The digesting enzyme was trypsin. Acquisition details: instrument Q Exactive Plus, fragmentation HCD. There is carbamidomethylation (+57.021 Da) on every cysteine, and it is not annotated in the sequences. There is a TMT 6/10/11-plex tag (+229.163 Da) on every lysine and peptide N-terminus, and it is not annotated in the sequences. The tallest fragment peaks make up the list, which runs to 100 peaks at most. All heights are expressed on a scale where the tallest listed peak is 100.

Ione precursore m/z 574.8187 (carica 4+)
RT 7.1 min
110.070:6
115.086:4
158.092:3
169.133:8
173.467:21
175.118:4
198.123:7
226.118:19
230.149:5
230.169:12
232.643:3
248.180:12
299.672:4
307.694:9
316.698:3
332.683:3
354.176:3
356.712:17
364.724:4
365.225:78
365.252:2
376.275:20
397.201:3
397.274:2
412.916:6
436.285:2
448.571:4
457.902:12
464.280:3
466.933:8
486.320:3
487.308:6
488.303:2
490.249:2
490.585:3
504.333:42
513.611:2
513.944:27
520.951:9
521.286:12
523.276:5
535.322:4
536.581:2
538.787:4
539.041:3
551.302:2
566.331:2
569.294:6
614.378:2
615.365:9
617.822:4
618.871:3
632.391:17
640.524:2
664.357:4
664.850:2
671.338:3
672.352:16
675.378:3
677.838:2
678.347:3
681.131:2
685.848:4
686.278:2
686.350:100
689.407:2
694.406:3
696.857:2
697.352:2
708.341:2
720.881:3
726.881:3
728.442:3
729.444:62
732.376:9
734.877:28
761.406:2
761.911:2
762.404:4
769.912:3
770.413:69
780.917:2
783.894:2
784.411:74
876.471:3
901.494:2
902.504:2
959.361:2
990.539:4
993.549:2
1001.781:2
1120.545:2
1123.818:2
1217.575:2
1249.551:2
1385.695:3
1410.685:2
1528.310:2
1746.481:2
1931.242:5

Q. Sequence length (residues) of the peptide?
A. A total of 16 residues.

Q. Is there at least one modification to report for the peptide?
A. No, none.

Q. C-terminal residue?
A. Lysine, written K.

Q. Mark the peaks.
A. 110.070 (H immonium); 198.123 (internal PQ-CO); 226.118 (internal PQ); 230.169 (whole tag); 232.643 (b2++); 316.698 (y3++); 332.683 (b4++); 354.176 (internal PQQ); 356.712 (y4-NH3++); 365.225 (y4++); 376.275 (y1); 397.201 (b5++); 436.285 (a2); 457.902 (b10+++); 464.280 (b2); 486.320 (y2-H2O); 487.308 (y2-NH3); 490.249 (b11+++); 490.585 (b11+++ isotope); 504.333 (y2); 523.276 (b12+++); 535.322 (b3); 569.294 (b8++); 614.378 (y3-H2O); 615.365 (y3-NH3); 617.822 (b9++); 632.391 (y3); 664.357 (b4); 677.838 (b10-NH3++); 686.350 (b10++); 729.444 (y4); 734.877 (b11++); 784.411 (b12++); 1120.545 (b8-NH3)

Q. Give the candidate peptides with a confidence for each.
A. PHAEESTRPHPVPQQK, probability 0.99

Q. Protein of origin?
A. Ornithine aminotransferase (CTHT_0070940, G0SFI4, Chaetomium thermophilum), residues 3 to 18.

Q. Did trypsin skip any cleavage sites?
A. Zero.

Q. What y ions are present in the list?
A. y1, y2, y3 and y4.